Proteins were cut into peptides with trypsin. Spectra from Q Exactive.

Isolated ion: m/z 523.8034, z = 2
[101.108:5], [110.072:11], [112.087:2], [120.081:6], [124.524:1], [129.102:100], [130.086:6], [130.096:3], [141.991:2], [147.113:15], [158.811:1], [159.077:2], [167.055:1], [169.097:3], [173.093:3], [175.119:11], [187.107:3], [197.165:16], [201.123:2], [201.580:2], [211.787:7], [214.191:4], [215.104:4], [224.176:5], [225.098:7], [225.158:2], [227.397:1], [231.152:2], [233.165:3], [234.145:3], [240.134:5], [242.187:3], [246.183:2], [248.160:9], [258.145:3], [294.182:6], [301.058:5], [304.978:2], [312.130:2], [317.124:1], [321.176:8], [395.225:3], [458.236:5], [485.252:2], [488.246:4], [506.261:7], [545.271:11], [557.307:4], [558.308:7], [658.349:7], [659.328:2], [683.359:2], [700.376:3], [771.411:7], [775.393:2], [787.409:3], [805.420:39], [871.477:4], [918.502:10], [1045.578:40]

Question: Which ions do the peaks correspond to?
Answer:
129.102 y1-H2O
805.420 y7
147.113 y1
110.072 imm(H)
545.271 y5
918.502 y8
321.176 y3
658.349 y6
120.081 imm(F)
130.086 y1-NH3
101.108 a1
224.176 b2-H2O
458.236 y4
214.191 a2
787.409 y7-H2O
242.187 b2
234.145 y2
225.158 b2-NH3
485.252 int. FISH
312.130 int. SHS

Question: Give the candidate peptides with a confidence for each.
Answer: {"KIFISHSSK": "very strong"}